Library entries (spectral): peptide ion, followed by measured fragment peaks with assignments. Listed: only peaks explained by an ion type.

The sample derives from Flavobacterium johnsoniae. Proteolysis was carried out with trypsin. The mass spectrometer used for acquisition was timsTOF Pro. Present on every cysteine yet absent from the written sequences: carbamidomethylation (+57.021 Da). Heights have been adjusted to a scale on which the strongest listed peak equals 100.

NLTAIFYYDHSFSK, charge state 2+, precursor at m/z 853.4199
311.172 48 b3-H2O+
382.209 47 b4-H2O+
450.228 29 y4-H2O+
485.307 18 a5+
513.313 33 b5+
605.303 100 y5+
653.806 39 y10++
720.345 49 y6+
739.854 39 y12++
844.402 41 p-H2O++
968.479 12 b8-H2O+
1046.469 39 y8+
1047.472 41 y8+ iso1
1193.533 52 y9+
1306.593 67 y10+
1377.646 40 y11+
Confidence: 99%

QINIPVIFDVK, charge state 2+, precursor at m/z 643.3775
246.178 3 y2+
339.168 15 b3-NH3+
356.195 19 b3+
424.258 14 internal NIPV
441.280 6 a4+
451.272 2 b4-H2O+
452.250 8 b4-NH3+
469.274 5 b4+
508.279 9 y4+
621.362 8 y5+
647.384 1 b6-H2O+
671.373 3 internal PVIFDV
817.481 100 y7+
912.543 2 y8-H2O+
930.575 10 y8+
1022.587 2 b9-H2O+
1044.600 30 y9+
1121.645 2 b10-H2O+
Confidence: 99%

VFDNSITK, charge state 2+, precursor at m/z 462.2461
361.247 4 y3+
377.143 4 internal FDN
412.711 4 y7++
448.278 13 y4+
545.236 4 b5-H2O+
562.320 9 y5+
677.343 100 y6+
807.395 5 y7-NH3+
824.415 46 y7+
Confidence: 99%